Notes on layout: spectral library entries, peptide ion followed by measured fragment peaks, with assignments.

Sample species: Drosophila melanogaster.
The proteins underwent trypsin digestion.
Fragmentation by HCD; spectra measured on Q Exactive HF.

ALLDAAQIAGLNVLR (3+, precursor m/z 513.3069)
110.07 (4)
129.10 (4)
143.12 (33)
147.11 (5)
157.12 (4)
157.13 (53) "a2"
171.11 (4)
175.12 (16) "y1"
183.15 (82)
185.13 (20) "b2"
185.17 (79)
185.18 (5)
211.14 (28)
213.16 (30)
227.10 (11)
229.12 (4)
258.11 (11) "internal DAA"
268.17 (6)
270.18 (35)
271.14 (5) "internal AAQ"
271.18 (5)
274.24 (4)
285.16 (4) "internal GLN"
288.20 (9) "y2"
294.18 (4)
300.15 (12) "internal LDA"
302.75 (3)
324.14 (6)
326.17 (5)
342.19 (3)
355.27 (5)
371.19 (14) "internal LDAA"
384.22 (5) "internal AAQI"
387.27 (4) "y3"
413.24 (4) "b4"
416.72 (4)
416.78 (4)
442.23 (6)
463.23 (16)
471.75 (33)
480.26 (10)
484.28 (15) "b5"
499.25 (4)
501.31 (37) "y4"
555.31 (13) "b6"
570.29 (10)
612.33 (4)
614.40 (11) "y5"
617.32 (13)
621.32 (4)
649.31 (18)
671.42 (100) "y6"
683.37 (13) "b7"
716.39 (16)
725.43 (4) "y7-NH3"
742.46 (68) "y7"
758.20 (4)
796.37 (12)
845.43 (5)
855.54 (24) "y8"
942.48 (67)
944.50 (20)
983.60 (4) "y9"
1152.61 (9)
Probability: 99%

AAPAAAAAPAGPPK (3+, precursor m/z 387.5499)
84.04 (17)
84.08 (70) "K-NH3 immonium"
86.10 (100)
88.04 (21)
101.07 (6)
102.06 (8)
115.09 (45) "a2"
127.09 (7) "internal GP-CO"
129.10 (60) "y1-H2O"
130.09 (59) "y1-NH3"
136.08 (14)
141.10 (35) "internal AP-CO"
143.08 (19) "b2"
147.11 (81) "y1"
155.08 (7) "internal GP"
169.10 (46) "internal AP"
173.13 (44)
175.12 (57)
183.11 (26)
185.16 (12)
186.12 (6)
187.07 (16)
195.11 (7) "internal PP"
201.12 (36)
205.06 (6)
214.12 (7) "internal AAA"
240.13 (52) "b3"
244.17 (33) "y2"
245.08 (13)
246.18 (31)
265.12 (22)
283.18 (6) "a4"
283.67 (59) "y6^2"
285.15 (6) "internal AAAA"
302.76 (6)
311.17 (43) "b4"
323.17 (15) "internal PAGP"
341.22 (38) "y3"
343.18 (37)
354.21 (14) "a5"
355.07 (6)
358.22 (8)
378.18 (18)
380.15 (6)
382.21 (60) "b5"
398.24 (51) "y4"
408.22 (7)
419.51 (6)
425.25 (8) "a6"
439.18 (7)
440.19 (21)
453.25 (52) "b6"
454.24 (8)
469.28 (36) "y5"
476.22 (6)
482.20 (5)
490.25 (7)
491.25 (18)
510.19 (20)
524.29 (6) "b7"
562.29 (13)
566.33 (65) "y6"
637.36 (6) "y7"
661.30 (57)
Probability: 90%

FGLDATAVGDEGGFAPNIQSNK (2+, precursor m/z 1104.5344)
175.12 (4)
205.10 (5) "b2"
212.10 (5) "internal PN"
226.12 (7)
261.16 (5) "y2"
286.14 (4) "internal GLD"
325.19 (5) "internal PNI"
341.15 (7)
348.19 (15) "y3"
359.16 (6) "internal DATA"
391.16 (6) "internal EGGF"
433.21 (16) "b4"
440.21 (6)
453.24 (6) "internal PNIQ"
458.23 (12) "y4-H2O"
459.22 (15) "y4-NH3"
472.33 (4)
474.19 (4)
476.25 (25) "y4"
504.24 (6) "b5"
511.25 (5)
545.24 (4)
563.24 (4)
587.28 (11) "b6-H2O"
589.33 (9) "y5"
605.29 (4) "b6"
628.33 (4)
640.30 (5)
644.30 (4)
655.30 (4)
658.32 (13) "b7-H2O"
662.31 (4)
676.33 (9) "b7"
703.37 (4) "y6"
757.39 (7) "b8-H2O"
775.40 (7) "b8"
782.41 (5) "y7-H2O"
783.40 (13) "y7-NH3"
784.40 (4)
800.43 (100) "y7"
836.44 (4)
871.46 (26) "y8"
958.44 (5)
1018.54 (8) "y9"
1058.49 (5)
1071.50 (21)
1075.55 (9) "y10"
1132.58 (24) "y11"
1261.62 (16) "y12"
1376.65 (10) "y13"
1377.64 (6)
1415.64 (5) "y14-H2O"
1416.63 (6) "y14-NH3"
1433.67 (69) "y14"
1435.65 (6)
1532.74 (28) "y15"
1603.77 (18) "y16"
1624.84 (4)
1641.85 (6)
1642.85 (7)
1688.32 (6)
1704.82 (9) "y17"
1705.80 (7)
1775.85 (4) "y18"
Probability: 99%

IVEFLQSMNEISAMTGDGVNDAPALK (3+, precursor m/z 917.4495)
200.10 (10)
200.14 (10)
201.12 (21)
211.14 (13)
213.16 (40) "b2"
215.14 (13)
229.12 (42)
233.17 (77)
242.15 (16)
243.13 (12)
244.09 (15)
244.17 (11)
249.16 (19)
260.20 (17) "y2"
261.16 (37)
274.40 (15)
277.12 (17)
298.14 (10)
302.77 (50)
331.23 (12) "y3"
342.20 (22) "b3"
390.20 (23) "internal EFL"
415.18 (17)
428.29 (100) "y4"
489.27 (22) "b4"
499.32 (60) "y5"
501.28 (19)
600.31 (11)
686.29 (13)
706.42 (13)
728.39 (52) "y7"
730.41 (15) "b6"
758.85 (38)
759.00 (12)
760.38 (14)
763.41 (10)
799.42 (12) "b7-H2O"
853.44 (14)
872.48 (58)
884.49 (37) "y9"
885.47 (13)
892.43 (17)
913.40 (12)
931.51 (46)
953.89 (10)
965.46 (12)
971.54 (12)
999.52 (21) "y10"
1003.49 (14)
1018.56 (39)
1039.51 (17) "y11-NH3"
1040.50 (18) "y11-NH3 isotope"
1044.53 (13) "b9-H2O"
1056.54 (72) "y11"
1066.51 (13)
1131.64 (22)
1157.59 (42) "y12"
1180.55 (20)
1191.56 (22) "b10"
1192.59 (14)
1215.63 (15)
1365.73 (17)
1443.74 (14)
1660.68 (20)
Probability: 99%

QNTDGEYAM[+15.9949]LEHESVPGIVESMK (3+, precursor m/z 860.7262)
181.06 (52)
183.15 (51)
198.09 (38)
211.14 (19)
219.54 (59)
219.57 (73)
225.10 (48) "b2-H2O"
226.08 (87) "b2-NH3"
243.11 (50) "b2"
246.13 (34)
267.11 (17) "internal EH"
268.17 (18) "internal PGI"
278.15 (20) "y2"
309.12 (29)
325.19 (64)
327.13 (49) "b3-NH3"
365.18 (80) "y3"
424.15 (18)
430.73 (69) "y8^2"
441.17 (39) "b4-H2O"
442.16 (45) "b4-NH3"
482.15 (35)
494.23 (71) "y4"
496.28 (33) "internal PGIVE"
499.18 (28) "b5-NH3"
593.30 (55) "y5"
656.83 (29) "y12^2"
657.34 (17)
694.28 (17) "b12-H2O^2"
759.30 (17) "b13-NH3^2"
770.44 (67)
833.39 (17)
842.85 (18)
851.91 (18)
854.72 (36) "precursor-H2O^3"
855.07 (63)
871.49 (32)
886.93 (32) "y16^2"
936.47 (43) "y17-CH4SO^2"
959.53 (17) "y9"
968.47 (41) "y17^2"
968.98 (55) "y17^2 isotope"
1029.99 (39)
1030.50 (35)
1034.54 (41)
1046.56 (100) "y10"
1061.50 (59) "y19^2"
1076.46 (19)
1100.51 (37)
1119.01 (19) "y20^2"
1121.60 (55)
1137.52 (17)
1169.53 (18) "y21^2"
1175.59 (76) "y11"
1176.58 (18)
1250.60 (47)
1312.66 (81) "y12"
1313.64 (38)
1397.68 (35)
1511.72 (33)
1713.30 (18)
1713.73 (27)
1714.31 (39)
1714.97 (37)
Probability: 99%

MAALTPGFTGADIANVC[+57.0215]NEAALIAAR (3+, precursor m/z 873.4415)
183.15 (11)
201.12 (10)
203.08 (15) "b2"
211.14 (8)
237.12 (57)
244.17 (17)
246.16 (11) "y2"
265.12 (16)
274.12 (47) "b3"
286.17 (7) "internal ALT"
288.20 (26)
302.15 (8) "internal PGF"
304.13 (11)
317.19 (42) "y3"
322.14 (12)
330.15 (9)
339.20 (9)
357.16 (11)
359.21 (5) "a4"
375.17 (12)
387.20 (12) "b4"
418.16 (5)
430.28 (22) "y4"
443.23 (5)
470.25 (16) "b5-H2O"
488.25 (20) "b5"
531.26 (5) "internal PGFTGA"
543.36 (19) "y5"
600.28 (9)
614.40 (25) "y6"
628.27 (10)
646.28 (39)
658.87 (9)
685.44 (38) "y7"
706.37 (8)
747.33 (9)
759.36 (10)
776.41 (11)
796.43 (9)
814.48 (18) "y8"
928.52 (34) "y9"
944.44 (13)
959.53 (11)
990.50 (10)
991.51 (17)
1043.51 (18)
1044.53 (7)
1057.52 (5) "y21-NH3^2"
1071.53 (15) "y10-NH3"
1088.55 (100) "y10"
1105.60 (11)
1106.59 (18)
1133.54 (16) "b12"
1161.61 (11)
1187.63 (23) "y11"
1188.61 (11)
1276.63 (15)
1301.66 (34) "y12"
1315.75 (15)
1316.74 (47)
1372.71 (23) "y13"
1374.69 (8)
1480.71 (18)
1672.62 (12)
Probability: 99%